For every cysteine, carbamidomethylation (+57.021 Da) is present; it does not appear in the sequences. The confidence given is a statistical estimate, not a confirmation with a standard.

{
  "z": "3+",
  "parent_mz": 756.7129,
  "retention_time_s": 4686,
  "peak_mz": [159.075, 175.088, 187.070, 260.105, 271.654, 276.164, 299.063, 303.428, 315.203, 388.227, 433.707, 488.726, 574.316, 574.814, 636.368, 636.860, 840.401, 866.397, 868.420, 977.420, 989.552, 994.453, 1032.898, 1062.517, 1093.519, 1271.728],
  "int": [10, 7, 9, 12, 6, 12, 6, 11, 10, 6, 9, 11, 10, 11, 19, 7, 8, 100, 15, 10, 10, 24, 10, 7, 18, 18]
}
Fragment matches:
276.16  y2
866.40  y7
433.71  y7²⁺
994.45  y8
1093.52  y9
187.07  b2
1062.52  b9
977.42  y8-NH3
488.73  y8-H2O²⁺
159.08  a2
Match: DADKKPLMYIVQPNYSETR (prob. 90%)
Formula: C100H158N26O32S
Theoretical neutral mass: 2267.1256 Da
Mass error: -3.9 ppm
Bonds covered: 6 of 18
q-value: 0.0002

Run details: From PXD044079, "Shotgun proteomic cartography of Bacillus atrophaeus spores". Taxonomy: Bacillus atrophaeus ATCC 9372. Conditions of this sample: strain: ATCC 9372; material: spores; extract: SDS-PAGE single band, trypsin digest. The sample was digested using trypsin. What were the spectra measured on? Q Exactive HF.